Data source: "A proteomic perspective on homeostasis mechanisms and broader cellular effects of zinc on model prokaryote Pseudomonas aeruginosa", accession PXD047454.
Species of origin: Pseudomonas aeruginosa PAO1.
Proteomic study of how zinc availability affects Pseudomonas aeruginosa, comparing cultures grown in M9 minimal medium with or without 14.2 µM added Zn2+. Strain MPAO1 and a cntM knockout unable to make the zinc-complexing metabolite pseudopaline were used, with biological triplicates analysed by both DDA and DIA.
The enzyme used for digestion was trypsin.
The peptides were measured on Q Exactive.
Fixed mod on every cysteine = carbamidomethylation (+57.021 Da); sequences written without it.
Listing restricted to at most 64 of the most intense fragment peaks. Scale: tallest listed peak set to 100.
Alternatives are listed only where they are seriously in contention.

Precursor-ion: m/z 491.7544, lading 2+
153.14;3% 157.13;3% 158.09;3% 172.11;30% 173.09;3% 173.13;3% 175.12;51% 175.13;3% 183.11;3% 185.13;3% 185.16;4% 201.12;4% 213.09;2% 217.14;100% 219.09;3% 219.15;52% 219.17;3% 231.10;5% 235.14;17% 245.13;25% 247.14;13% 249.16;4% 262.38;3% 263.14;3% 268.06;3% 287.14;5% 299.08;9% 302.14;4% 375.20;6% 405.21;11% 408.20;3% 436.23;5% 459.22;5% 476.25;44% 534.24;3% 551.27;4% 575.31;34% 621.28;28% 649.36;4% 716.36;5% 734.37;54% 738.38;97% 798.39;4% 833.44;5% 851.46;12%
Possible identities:
#1 MLYVTAER [confident, 99%]
Modified residues: none; Elemental formula: C43H71N11O13S; Calculated monoisotopic mass: 981.4954 Da; Error: -1.1 ppm; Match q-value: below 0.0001; Species: Pseudomonas aeruginosa
Annotated peaks: y1-NH3 = 158.09, int TA = 173.09, int VT-CO = 173.13, y1 = 175.12, int VT-H2O = 183.11, int VT = 201.12, a2 = 217.14, int YV-CO = 235.14, b2 = 245.13, int YV = 263.14, y2-NH3 = 287.14, int TAE = 302.14, y3 = 375.20, b3 = 408.20, y4-NH3 = 459.22, y4 = 476.25, y5 = 575.31, y6 = 738.38, y7 = 851.46